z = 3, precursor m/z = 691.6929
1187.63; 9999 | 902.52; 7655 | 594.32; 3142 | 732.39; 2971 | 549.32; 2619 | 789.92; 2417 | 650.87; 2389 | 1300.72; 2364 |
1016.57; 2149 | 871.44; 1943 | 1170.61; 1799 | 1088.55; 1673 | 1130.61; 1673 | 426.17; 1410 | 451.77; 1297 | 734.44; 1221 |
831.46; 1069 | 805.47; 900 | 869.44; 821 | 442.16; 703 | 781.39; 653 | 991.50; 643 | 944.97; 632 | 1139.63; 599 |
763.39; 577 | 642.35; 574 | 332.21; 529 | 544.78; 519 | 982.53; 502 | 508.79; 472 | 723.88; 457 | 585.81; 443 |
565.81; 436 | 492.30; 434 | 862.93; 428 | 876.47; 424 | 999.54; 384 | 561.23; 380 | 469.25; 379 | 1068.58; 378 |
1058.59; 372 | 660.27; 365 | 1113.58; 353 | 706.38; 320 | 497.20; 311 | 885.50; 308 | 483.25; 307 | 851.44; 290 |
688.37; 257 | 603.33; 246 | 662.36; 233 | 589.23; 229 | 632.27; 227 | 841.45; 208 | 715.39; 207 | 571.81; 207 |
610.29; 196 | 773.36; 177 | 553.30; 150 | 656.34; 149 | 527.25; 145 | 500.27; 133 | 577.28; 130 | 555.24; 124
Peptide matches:
* LAFYDYIGNNPAK(+57.02)GGLFR - likely, 75%
Measured neutral mass: 2072.057 Da
Assigned peaks: [(492.30, "y4"), (549.32, "y5"), (734.44, "y6"), (805.47, "y7"), (902.52, "y8"), (451.77, "y8^2+"), (1016.57, "y9"), (508.79, "y9^2+"), (1130.61, "y10"), (565.81, "y10^2+"), (1187.63, "y11"), (594.32, "y11^2+"), (1300.72, "y12"), (650.87, "y12^2+"), (732.39, "y13^2+"), (789.92, "y14^2+"), (871.44, "y15^2+"), (944.97, "y16^2+"), (610.29, "b5"), (773.36, "b6"), (885.50, "y8-17"), (999.54, "y9-17"), (500.27, "y9-17^2+"), (1113.58, "y10-17"), (1170.61, "y11-17"), (585.81, "y11-17^2+"), (642.35, "y12-17^2+"), (723.88, "y13-17^2+"), (781.39, "y14-17^2+"), (862.93, "y15-17^2+"), (426.17, "internal FYD"), (442.16, "internal YDY")]

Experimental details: organism=Arabidopsis thaliana. Sample details: strain: Col-0; time: 2.5 weeks growth; medium: soil, 16 hour photoperiod. Cleaved with trypsin. Instrument: Q Exactive.